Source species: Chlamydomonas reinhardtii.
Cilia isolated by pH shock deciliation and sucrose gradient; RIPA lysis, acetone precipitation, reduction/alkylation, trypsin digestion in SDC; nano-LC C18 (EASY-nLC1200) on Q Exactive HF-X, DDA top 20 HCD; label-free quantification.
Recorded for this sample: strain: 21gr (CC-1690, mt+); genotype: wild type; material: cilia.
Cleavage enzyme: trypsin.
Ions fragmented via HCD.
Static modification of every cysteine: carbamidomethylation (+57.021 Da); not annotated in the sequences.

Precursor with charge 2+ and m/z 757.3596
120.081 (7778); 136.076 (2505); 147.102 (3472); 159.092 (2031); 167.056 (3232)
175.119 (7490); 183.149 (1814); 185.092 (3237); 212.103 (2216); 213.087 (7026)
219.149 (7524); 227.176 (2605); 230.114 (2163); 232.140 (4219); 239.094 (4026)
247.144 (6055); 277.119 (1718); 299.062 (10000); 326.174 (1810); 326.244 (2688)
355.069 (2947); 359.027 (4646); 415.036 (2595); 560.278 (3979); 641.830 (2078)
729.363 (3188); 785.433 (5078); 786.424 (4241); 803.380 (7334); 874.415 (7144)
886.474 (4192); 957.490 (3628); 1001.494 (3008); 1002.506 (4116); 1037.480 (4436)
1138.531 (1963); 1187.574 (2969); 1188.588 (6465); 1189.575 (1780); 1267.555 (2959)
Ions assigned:
175.119	y1 +R
560.278	y6
803.380	y8 +GW
874.415	y9 +A
1037.480	y10 +Y
1138.531	y11 +T
247.144	b2 +VF
219.149	a2
120.081	Imm-F
136.076	Imm-Y
159.092	Imm-W
Leading candidate: VFETYAGWGGGVDR (very high, 99%)
Molecular formula: C69H96N18O21
Calculated monoisotopic mass: 1512.6997 Da
Mass error: +3.2 ppm
Share of listed intensity explained: 36%
Bond coverage: 7 of 13
Source protein: EF-hand domain-containing protein (CHLRE_02g141700v5, A0A2K3E450)
Residues: 877-890